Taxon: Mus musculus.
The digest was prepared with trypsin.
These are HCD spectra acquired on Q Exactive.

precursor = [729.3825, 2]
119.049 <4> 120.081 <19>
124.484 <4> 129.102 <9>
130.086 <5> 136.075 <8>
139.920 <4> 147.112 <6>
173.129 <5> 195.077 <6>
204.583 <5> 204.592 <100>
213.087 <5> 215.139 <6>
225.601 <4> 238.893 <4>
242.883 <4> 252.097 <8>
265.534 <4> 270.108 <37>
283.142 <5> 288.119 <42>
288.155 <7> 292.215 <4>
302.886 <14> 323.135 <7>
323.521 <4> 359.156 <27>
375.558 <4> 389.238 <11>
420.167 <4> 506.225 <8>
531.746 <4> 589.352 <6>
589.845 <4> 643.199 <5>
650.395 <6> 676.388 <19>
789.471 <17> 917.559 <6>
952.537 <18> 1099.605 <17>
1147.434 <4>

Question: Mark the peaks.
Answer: 147.112 is y1; 389.238 is y3; 589.352 is y5; 676.388 is y6; 789.471 is y7; 952.537 is y8; 1099.605 is y9; 288.119 is b3; 359.156 is b4; 506.225 is b5; 129.102 is y1-H2O; 130.086 is y1-NH3; 213.087 is b2-H2O; 270.108 is b3-H2O; 288.155 is internal ISS; 120.081 is immonium F; 136.075 is immonium Y

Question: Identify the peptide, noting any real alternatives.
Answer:
1. [Acetyl]-STGAFYISSLLEK | firm